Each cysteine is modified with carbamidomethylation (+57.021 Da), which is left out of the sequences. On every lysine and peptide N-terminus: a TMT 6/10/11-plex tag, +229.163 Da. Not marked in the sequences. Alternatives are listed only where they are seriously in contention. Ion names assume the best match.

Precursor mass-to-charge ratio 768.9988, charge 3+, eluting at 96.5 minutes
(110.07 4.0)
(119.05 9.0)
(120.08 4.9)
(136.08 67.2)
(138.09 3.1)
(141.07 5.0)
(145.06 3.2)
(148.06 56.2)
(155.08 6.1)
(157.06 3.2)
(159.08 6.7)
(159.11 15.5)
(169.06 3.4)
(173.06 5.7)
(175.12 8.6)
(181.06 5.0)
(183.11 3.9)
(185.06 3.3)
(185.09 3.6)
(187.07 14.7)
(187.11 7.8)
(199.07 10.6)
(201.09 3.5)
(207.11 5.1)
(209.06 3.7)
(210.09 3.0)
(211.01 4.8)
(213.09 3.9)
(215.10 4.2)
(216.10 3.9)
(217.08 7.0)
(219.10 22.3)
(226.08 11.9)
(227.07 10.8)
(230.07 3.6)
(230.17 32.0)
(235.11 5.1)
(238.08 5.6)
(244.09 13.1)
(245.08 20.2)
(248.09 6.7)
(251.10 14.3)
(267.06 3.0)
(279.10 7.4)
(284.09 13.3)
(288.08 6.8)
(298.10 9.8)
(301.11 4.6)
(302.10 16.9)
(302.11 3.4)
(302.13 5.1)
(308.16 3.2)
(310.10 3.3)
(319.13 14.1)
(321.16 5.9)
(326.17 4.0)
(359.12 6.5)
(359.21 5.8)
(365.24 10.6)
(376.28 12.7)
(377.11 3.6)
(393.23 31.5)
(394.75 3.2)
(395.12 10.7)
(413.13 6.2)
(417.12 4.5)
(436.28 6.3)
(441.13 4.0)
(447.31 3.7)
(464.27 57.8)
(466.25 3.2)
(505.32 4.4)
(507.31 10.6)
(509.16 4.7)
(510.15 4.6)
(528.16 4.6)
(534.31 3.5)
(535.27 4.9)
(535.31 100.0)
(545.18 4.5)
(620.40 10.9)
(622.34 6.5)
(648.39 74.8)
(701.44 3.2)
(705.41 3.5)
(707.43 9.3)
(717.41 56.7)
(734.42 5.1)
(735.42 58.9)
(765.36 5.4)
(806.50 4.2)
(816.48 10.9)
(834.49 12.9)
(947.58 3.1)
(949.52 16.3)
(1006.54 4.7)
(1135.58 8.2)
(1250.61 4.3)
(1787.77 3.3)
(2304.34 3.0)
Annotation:
- y1, 148.06
- y2, 219.10
- b1, 393.23
- b2, 464.27
- b3, 535.31
- b4, 648.39
- b5, 735.42
- b6, 834.49
- b7, 949.52
- b8, 1006.54
- b9, 1135.58
- b10, 1250.61
- y2-H2O, 201.09
- b5-H2O, 717.41
- b6-H2O, 816.48
- a1, 365.24
- a2, 436.28
- a3, 507.31
- a4, 620.40
- a5, 707.43
- a6, 806.50
- int. DG-CO, 145.06
- int. GE-CO, 159.08
- int. SV-CO, 159.11
- int. GE-H2O, 169.06
- int. DG, 173.06
- int. GE, 187.07
- int. SV, 187.11
- int. YA-CO, 207.11
- int. VD, 215.10
- int. EN-CO, 216.10
- int. ED-CO, 217.08
- int. EN-H2O, 226.08
- int. ED-H2O, 227.07
- int. YA, 235.11
- int. EN, 244.09
- int. ED, 245.08
- int. DY-CO, 251.10
- int. DY, 279.10
- int. DGE-H2O, 284.09
- int. NEG, 301.11
- int. DGE, 302.10
- int. SVD, 302.13
- int. DEN, 359.12
- int. DGED, 417.12
- Y immonium, 136.08
- tag ion, 230.17
Ranked matches:
  YAALSVDGEDENEGEDYAE (near certain, 99%)
PTMs: only the fixed ones
Formula: C94[13C]4H142N21[15N]O42
Monoisotopic mass: 2303.9757 Da
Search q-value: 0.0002
Stretches of unproven order: E11-Y17

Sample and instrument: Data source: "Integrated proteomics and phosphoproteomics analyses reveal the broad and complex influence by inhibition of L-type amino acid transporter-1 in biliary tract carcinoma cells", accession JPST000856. Taxonomy: Homo sapiens. Conditions of this sample: strain: KKU-213; material: biliary tract cancer cells; extract: whole proteome. Protein digestion was performed with trypsin. Recorded on Q Exactive.